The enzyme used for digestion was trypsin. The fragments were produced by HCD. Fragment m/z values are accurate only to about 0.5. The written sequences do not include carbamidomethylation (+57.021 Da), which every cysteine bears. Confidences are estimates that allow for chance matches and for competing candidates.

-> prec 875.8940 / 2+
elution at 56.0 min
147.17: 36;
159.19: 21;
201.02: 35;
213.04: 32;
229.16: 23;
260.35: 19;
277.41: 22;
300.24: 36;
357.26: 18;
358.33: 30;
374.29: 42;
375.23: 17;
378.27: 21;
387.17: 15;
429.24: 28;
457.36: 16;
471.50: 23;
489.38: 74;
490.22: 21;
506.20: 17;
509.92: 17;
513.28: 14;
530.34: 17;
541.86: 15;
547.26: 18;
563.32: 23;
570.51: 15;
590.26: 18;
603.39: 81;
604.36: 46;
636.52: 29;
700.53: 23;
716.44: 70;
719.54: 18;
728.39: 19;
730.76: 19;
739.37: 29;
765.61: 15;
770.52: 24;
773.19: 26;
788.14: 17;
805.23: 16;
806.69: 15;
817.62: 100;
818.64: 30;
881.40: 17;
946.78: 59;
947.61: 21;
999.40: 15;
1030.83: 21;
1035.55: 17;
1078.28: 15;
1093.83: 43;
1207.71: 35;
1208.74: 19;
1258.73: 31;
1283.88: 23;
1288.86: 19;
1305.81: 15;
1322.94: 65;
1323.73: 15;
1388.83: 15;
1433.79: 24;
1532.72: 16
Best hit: ADLEDNM(+15.99)ETLNDNLK (high, 99%)
PTMs: oxidation on M7
Matched intensity: 50%
Backbone bonds with an ion: 12 of 14
Precursor neutral mass: 1749.773 Da
Peptide ends: one end was not made by the enzyme
Order not shown by the fragments: A1-L3
Ions assigned:
147.17: y1
159.19: a2
260.35: y2
300.24: b3
357.26: y3-17
374.29: y3
429.24: b4
489.38: y4
490.22: y4 13C
603.39: y5
716.44: y6
805.23: b7
817.62: y7
818.64: y7 13C
946.78: y8
947.61: y8 13C
1035.55: b9
1093.83: y9
1207.71: y10
1208.74: y10 13C
1322.94: y11
1433.79: y12-18